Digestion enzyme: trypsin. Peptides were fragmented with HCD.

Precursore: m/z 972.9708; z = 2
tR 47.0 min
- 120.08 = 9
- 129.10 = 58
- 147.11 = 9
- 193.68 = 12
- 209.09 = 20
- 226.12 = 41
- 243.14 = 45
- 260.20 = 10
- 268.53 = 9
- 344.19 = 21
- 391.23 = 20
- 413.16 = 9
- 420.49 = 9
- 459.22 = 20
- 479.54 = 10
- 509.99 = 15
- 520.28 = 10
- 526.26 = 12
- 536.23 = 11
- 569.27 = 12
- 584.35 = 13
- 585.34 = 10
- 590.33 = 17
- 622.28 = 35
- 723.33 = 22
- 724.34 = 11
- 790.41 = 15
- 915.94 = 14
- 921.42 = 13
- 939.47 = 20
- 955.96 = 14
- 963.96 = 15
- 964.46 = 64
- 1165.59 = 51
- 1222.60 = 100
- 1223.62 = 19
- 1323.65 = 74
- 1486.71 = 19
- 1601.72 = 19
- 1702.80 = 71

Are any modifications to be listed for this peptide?
Modifications to report: none.

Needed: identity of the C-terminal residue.
Lysine, written K.

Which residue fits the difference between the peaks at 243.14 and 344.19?
The difference is 101.05, which corresponds to threonine (T), residue mass 101.05.

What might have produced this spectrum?
NKTDYTGPESYVAQMIK - 0.99

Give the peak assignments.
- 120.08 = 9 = unassigned
- 129.10 = 58 = y1-H2O
- 147.11 = 9 = y1
- 193.68 = 12 = unassigned
- 209.09 = 20 = unassigned
- 226.12 = 41 = b2-NH3
- 243.14 = 45 = b2
- 260.20 = 10 = y2
- 268.53 = 9 = unassigned
- 344.19 = 21 = b3
- 391.23 = 20 = y3
- 413.16 = 9 = unassigned
- 420.49 = 9 = unassigned
- 459.22 = 20 = b4
- 479.54 = 10 = unassigned
- 509.99 = 15 = unassigned
- 520.28 = 10 = unassigned
- 526.26 = 12 = y9-NH3²⁺
- 536.23 = 11 = unassigned
- 569.27 = 12 = unassigned
- 584.35 = 13 = unassigned
- 585.34 = 10 = unassigned
- 590.33 = 17 = y5
- 622.28 = 35 = b5
- 723.33 = 22 = b6
- 724.34 = 11 = unassigned
- 790.41 = 15 = unassigned
- 915.94 = 14 = y16²⁺
- 921.42 = 13 = unassigned
- 939.47 = 20 = y8
- 955.96 = 14 = unassigned
- 963.96 = 15 = precursor-H2O²⁺
- 964.46 = 64 = precursor-NH3²⁺
- 1165.59 = 51 = y10
- 1222.60 = 100 = y11
- 1223.62 = 19 = unassigned
- 1323.65 = 74 = y12
- 1486.71 = 19 = y13
- 1601.72 = 19 = y14
- 1702.80 = 71 = y15